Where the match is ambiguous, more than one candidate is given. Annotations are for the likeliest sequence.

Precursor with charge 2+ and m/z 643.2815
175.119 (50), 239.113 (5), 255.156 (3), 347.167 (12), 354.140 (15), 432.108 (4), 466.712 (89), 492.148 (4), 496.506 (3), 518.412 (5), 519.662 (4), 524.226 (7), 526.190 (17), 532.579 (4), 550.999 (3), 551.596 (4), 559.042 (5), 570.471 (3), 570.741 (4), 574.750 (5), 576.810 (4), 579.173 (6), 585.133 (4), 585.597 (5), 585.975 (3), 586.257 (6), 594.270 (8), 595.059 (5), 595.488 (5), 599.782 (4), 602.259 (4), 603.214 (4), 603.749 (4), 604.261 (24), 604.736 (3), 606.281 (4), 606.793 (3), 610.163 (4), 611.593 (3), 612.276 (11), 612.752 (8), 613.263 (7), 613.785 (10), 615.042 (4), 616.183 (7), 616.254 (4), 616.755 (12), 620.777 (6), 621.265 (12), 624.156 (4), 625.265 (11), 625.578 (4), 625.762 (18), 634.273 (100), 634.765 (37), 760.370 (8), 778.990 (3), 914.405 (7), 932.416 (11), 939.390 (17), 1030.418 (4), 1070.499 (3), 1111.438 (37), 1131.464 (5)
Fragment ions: 175.119 = y1+ +R; 347.167 = y3+ +GD; 760.370 = y7+; 932.416 = y9+ +GD; 466.712 = y9++; 524.226 = y10++ +D; 574.750 = y11++ +T; 239.113 = b2+ +HT; 354.140 = b3+ +D; 526.190 = b5+ +GD; 939.390 = b9+; 1111.438 = b11+ +GD; 586.257 = y6-H2O+; 914.405 = y9-H2O+; 1030.418 = y10-NH3+; 1131.464 = y11-NH3+; 634.273 = precursor-H2O++; 634.765 = precursor-NH3++
Potential peptides:
- HTDGDRGAEGDR | almost certain
Modifications: none
Calculated mass: 1284.5443 Da
Precursor error: +3.2 ppm
Intensity explained: 61%
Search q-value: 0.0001
Protein's organism: Toxoplasma gondii
Order not shown by the fragments: G4-D5, R6-E9, G10-D11

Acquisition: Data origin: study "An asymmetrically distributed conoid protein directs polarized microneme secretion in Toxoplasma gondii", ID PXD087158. The sample originates from Toxoplasma gondii ME49. The sample: extract: streptavidin enrichment of biotinylated proteins, in-gel tryptic digest. The sample was digested using trypsin.